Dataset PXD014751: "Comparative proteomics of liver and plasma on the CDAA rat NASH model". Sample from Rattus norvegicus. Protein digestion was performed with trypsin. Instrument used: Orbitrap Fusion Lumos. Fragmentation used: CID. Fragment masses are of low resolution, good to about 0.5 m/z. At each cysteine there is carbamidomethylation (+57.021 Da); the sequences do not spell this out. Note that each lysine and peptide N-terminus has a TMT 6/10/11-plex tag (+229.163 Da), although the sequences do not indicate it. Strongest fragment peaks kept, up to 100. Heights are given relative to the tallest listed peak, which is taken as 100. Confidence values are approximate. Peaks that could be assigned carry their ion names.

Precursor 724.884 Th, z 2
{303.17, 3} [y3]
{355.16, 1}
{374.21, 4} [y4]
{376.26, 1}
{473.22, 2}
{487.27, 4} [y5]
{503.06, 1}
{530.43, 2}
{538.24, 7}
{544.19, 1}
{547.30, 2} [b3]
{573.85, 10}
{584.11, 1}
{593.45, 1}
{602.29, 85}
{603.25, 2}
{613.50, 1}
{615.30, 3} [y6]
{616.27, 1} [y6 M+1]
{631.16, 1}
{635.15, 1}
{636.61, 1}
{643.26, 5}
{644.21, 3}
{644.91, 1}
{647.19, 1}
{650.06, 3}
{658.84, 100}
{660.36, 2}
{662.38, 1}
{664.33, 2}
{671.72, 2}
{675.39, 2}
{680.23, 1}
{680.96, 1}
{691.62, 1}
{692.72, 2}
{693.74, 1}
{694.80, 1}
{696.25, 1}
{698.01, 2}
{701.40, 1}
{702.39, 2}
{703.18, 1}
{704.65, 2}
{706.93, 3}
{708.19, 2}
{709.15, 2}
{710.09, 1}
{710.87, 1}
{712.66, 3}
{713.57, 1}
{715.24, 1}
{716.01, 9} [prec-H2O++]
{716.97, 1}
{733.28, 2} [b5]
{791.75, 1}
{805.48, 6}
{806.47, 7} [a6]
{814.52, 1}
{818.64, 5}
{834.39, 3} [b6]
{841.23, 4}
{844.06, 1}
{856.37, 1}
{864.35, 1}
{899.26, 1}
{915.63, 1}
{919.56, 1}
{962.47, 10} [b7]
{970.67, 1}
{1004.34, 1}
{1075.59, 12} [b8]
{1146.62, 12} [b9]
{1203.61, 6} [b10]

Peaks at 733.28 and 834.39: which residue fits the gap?
Difference 101.11, in line with threonine (T) (residue mass 101.05).

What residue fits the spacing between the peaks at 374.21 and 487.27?
The spacing comes out at 113.06. That corresponds to leucine or isoleucine (L/I), residue mass 113.08.

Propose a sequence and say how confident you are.
SVMDATQIAGLN
Posterior probability: 0.99

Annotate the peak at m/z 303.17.
The identity of the m/z 303.17 peak is y3: the last 3 residues (GLN), charge 1+.